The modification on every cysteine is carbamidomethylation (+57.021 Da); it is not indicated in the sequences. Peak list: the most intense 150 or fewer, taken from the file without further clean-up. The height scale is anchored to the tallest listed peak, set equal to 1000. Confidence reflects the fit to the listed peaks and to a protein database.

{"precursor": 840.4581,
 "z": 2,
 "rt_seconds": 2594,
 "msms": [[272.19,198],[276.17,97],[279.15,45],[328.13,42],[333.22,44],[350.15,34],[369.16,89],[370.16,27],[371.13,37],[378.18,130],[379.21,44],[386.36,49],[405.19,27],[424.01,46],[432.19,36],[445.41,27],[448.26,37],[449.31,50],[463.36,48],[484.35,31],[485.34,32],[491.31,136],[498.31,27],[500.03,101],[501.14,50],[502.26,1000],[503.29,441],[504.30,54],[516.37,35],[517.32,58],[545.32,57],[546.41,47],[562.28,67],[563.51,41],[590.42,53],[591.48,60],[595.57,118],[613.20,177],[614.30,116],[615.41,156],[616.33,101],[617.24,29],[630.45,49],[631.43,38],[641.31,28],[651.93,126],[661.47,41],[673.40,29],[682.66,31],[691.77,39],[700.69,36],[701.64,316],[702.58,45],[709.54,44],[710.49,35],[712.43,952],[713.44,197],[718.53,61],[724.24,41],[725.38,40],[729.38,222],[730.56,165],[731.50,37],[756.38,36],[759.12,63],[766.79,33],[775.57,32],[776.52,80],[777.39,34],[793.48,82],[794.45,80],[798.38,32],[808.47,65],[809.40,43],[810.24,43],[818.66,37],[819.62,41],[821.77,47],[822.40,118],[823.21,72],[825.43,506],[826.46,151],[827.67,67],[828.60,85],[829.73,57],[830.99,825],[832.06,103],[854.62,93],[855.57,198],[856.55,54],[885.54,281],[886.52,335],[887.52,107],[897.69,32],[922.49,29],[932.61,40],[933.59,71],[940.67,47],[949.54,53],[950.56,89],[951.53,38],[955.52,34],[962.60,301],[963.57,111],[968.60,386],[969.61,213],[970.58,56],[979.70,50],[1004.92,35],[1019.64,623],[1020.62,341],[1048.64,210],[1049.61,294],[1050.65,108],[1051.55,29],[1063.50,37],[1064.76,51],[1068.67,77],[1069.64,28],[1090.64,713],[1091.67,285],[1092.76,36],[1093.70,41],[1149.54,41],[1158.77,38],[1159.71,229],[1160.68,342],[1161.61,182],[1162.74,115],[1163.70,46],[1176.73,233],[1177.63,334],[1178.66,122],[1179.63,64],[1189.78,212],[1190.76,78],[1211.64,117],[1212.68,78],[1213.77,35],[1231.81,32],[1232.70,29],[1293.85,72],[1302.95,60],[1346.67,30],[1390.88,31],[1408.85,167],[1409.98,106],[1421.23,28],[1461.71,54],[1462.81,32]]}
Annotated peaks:
y(2)+ +PR	272.19
y(4)+ +TE	502.26
y(5)+ +L	615.41
y(6)+ +P	712.43
y(7)+ +L	825.43
y(8)+ +H	962.60
y(9)+ +G	1019.64
y(10)+ +A	1090.64
y(11)+ +V	1189.78
y(11)++	595.57
y(12)++ +L	651.93
y(13)++ +V	701.64
b(2)+ +YD	279.15
b(3)+ +V	378.18
b(4)+ +L	491.31
b(5)+ +V	590.42
b(6)+ +A	661.47
b(7)+ +G	718.53
b(8)+ +H	855.57
b(9)+ +L	968.60
b(13)+	1408.85
y(7)-NH3+	808.47
b(9)-H2O+	950.56
b(11)-H2O+	1160.68
b(13)-H2O+	1390.88
a(3)+	350.15
a(4)+	463.36
p-H2O++	830.99
b(3)+ isotope	379.21
y(4)+ isotope	503.29
y(6)+ isotope	713.44
y(7)-NH3+ isotope	809.40
y(7)+ isotope	826.46
b(8)+ isotope	856.55
b(9)-H2O+ isotope	951.53
y(8)+ isotope	963.57
b(9)+ isotope	969.61
y(9)+ isotope	1020.62
y(10)+ isotope	1091.67
b(11)-H2O+ isotope	1161.61
y(11)+ isotope	1190.76
b(13)+ isotope	1409.98
Matches:
#1 YDVLVAGHLPLTEPR (0.99)
Formula: C77H122N20O22; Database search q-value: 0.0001

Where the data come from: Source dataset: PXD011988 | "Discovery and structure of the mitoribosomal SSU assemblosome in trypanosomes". Derived from Trypanosoma brucei brucei TREU927. enzyme=trypsin. Analysis was carried out on LTQ Orbitrap Elite. The fragment scans are low resolution (about ±0.5 m/z).